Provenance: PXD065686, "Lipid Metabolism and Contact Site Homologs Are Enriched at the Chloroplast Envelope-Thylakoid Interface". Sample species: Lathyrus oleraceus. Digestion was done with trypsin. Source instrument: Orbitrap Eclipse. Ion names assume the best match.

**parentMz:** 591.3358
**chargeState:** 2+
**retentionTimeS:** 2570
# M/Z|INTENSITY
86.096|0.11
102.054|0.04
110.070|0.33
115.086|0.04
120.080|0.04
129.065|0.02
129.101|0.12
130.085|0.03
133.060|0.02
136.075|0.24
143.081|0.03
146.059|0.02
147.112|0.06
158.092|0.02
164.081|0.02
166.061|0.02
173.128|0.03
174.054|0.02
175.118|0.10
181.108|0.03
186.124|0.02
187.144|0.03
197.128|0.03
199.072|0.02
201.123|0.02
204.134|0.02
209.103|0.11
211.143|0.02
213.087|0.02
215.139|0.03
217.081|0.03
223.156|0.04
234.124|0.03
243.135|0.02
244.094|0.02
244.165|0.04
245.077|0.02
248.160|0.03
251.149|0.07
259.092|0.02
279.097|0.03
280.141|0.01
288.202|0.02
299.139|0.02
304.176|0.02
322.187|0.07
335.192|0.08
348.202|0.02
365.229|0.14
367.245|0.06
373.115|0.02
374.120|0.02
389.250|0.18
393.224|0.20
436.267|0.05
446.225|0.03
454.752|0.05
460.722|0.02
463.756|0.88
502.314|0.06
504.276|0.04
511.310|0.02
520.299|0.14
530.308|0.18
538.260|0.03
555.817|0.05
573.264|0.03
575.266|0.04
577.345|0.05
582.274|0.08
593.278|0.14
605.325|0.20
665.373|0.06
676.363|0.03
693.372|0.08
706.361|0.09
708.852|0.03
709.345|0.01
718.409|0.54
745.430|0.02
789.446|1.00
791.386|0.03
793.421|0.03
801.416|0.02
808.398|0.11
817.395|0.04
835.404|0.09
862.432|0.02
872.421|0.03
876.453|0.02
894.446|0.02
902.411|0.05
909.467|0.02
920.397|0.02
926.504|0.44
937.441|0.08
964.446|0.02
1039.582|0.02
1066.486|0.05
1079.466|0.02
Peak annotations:
175.118  y1+ +R
288.202  y2+ +L
389.250  y3+ +T
504.276  y4+ +D
605.325  y5+ +T
718.409  y6+ +L
789.446  y7+ +A
926.504  y8+ +H
463.756  y8++
1039.582  y9+ +I
520.299  y9++
555.817  y10++ +A
143.081  b2+ +AA
393.224  b4+ +IH
577.345  b6+ +AL
793.421  b8+ +TD
158.092  y1-NH3+
454.752  y8-H2O++
876.453  b9-H2O+
115.086  a2+
365.229  a4+
181.108  internal HA-CO
187.144  internal LT-CO
197.128  internal LT-H2O
199.072  internal TD-H2O
209.103  internal HA
215.139  internal LT
217.081  internal TD
223.156  internal IH-CO
251.149  internal IH
322.187  internal AIH
86.096  imm(L/I)
110.070  imm(H)
Interpretation: AAIHALTDTLR - confident, 99%
Modifications: none
Elemental formula: C51H88N16O16
Precursor mass error: +0.5 ppm